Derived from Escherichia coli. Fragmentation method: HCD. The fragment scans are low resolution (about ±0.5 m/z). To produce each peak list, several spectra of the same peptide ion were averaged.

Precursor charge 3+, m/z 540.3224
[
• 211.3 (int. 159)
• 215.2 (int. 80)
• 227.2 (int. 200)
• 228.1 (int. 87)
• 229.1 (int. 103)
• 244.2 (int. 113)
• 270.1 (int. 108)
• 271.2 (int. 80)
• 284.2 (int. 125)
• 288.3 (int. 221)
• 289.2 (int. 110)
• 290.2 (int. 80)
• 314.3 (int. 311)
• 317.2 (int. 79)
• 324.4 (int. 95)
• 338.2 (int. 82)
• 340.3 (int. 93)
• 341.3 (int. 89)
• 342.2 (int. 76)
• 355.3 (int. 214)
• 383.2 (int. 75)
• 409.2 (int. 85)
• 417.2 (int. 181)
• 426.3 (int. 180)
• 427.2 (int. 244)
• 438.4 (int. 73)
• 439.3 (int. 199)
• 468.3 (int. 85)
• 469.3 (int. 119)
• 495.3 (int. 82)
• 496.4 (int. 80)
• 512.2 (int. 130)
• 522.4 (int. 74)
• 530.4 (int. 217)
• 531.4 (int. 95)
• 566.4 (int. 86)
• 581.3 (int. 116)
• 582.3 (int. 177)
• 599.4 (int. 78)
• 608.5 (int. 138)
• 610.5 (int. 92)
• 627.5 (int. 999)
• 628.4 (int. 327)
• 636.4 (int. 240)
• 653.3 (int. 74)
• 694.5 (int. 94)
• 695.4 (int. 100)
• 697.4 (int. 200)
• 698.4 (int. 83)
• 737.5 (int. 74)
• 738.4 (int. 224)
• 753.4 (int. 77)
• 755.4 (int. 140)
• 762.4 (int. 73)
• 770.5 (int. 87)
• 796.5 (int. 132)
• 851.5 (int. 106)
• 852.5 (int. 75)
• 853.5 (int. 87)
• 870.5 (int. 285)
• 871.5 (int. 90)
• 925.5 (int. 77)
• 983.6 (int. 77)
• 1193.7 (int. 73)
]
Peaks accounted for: {"y2+ +LR": 288.3, "y3+ +E": 417.2, "y4+ +L": 530.4, "y5+ +P": 627.5, "y5++": 314.3, "y6+ +Q": 755.4, "y7+ +D": 870.5, "y8+ +I": 983.6, "y10+ +PL": 1193.7, "y13++ +LQA": 753.4, "b2+ +LL": 227.2, "b3+ +Q": 355.3, "b4+ +A": 426.3, "b6+ +PL": 636.4, "y6-H2O+": 737.5, "y6-NH3+": 738.4, "y7-NH3+": 853.5, "a6+": 608.5, "y4+ isotope": 531.4, "y5+ isotope": 628.4, "y7+ isotope": 871.5}
Call: LLQAPLIDQPLELR
Estimated probability: 99%
Mods: none
Formula: C74H127N19O21
Calculated mass: 1617.9454 Da
Matched intensity: 50%
Bonds covered: 11 of 13
Taxon: Escherichia coli
Order not shown by the fragments: P5-L6, L13-R14